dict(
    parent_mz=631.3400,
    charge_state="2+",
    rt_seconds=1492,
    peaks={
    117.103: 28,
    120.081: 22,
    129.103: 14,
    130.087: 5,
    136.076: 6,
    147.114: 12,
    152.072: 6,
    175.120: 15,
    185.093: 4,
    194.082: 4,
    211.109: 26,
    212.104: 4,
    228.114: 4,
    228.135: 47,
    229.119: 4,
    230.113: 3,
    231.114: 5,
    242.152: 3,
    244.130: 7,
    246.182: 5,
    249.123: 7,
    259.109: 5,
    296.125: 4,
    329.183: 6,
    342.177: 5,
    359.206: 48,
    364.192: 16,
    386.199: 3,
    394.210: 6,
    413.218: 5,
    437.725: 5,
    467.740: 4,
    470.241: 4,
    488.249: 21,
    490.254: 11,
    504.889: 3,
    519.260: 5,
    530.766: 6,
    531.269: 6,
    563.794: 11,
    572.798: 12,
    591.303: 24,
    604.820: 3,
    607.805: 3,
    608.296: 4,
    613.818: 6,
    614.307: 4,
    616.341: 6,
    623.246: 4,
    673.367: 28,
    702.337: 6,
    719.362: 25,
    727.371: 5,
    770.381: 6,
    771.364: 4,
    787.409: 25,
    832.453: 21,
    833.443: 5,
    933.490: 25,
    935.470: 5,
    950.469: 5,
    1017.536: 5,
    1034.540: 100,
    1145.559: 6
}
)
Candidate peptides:
  VQTTLQTDEVK | 0.99
Chemical formula: C53H92N14O21
Error: +7.4 ppm
Share of listed intensity explained: 48%
Backbone bonds with an ion: 8 of 10
Order taken from the database: V1-Q2, D8-E9
Fragment annotation: 129.103 is y(1)-H2O, 130.087 is y(1)-NH3, 147.114 is y(1), 211.109 is b(2)-NH3, 212.104 is int. QT-H2O, 228.135 is b(2), 229.119 is int. EV, 230.113 is int. QT, 242.152 is int. LQ, 246.182 is y(2), 329.183 is b(3), 490.254 is y(4), 572.798 is y(10)-H2O^2+, 591.303 is y(5), 702.337 is y(6)-NH3, 719.362 is y(6), 832.453 is y(7), 933.490 is y(8), 1034.540 is y(9)

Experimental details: Sample origin: Homo sapiens. These are HCD spectra.